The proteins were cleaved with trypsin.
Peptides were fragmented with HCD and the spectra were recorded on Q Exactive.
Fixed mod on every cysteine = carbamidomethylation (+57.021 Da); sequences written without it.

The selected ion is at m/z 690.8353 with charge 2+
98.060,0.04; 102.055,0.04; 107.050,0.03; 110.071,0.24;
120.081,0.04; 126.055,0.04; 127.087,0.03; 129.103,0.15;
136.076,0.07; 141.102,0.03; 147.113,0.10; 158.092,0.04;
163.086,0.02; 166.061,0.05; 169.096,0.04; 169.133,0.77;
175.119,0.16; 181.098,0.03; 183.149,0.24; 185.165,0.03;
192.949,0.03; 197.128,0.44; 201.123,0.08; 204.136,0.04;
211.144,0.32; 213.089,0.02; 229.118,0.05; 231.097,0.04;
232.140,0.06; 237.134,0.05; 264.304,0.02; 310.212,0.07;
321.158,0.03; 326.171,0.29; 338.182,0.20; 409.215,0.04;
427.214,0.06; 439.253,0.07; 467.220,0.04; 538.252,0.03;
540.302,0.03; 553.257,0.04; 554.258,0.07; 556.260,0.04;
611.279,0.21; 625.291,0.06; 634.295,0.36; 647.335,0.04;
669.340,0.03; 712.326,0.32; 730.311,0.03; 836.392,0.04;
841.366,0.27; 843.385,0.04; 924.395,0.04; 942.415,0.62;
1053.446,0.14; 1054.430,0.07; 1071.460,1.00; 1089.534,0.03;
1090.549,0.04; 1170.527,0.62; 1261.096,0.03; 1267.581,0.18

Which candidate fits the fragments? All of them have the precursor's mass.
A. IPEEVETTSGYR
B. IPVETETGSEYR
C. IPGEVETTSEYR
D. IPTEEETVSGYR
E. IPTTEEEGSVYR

B
How many b and y ions match? 6 for A, 17 for B, 8 for C, 6 for D and 6 for E.

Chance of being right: 99%
Fragment matches:
imm(E)	102.055
imm(Y)	136.076
y1-NH3	158.092
int. PV-CO	169.133
y1	175.119
a2	183.149
int. PV	197.128
int. VE-CO	201.123
b2	211.144
int. ET-H2O	213.089
int. VE	229.118
int. ET	231.097
b3	310.212
y2-NH3	321.158
int. PVE	326.171
y2	338.182
b4	439.253
y3	467.220
b5	540.302
y4	554.258
int. PVETE	556.260
y5	611.279
y11-H2O^2+	625.291
y11^2+	634.295
b6	669.340
y6	712.326
y7	841.366
y8-H2O	924.395
y8	942.415
y9-H2O	1053.446
y9-NH3	1054.430
y9	1071.460
y10	1170.527
y11	1267.581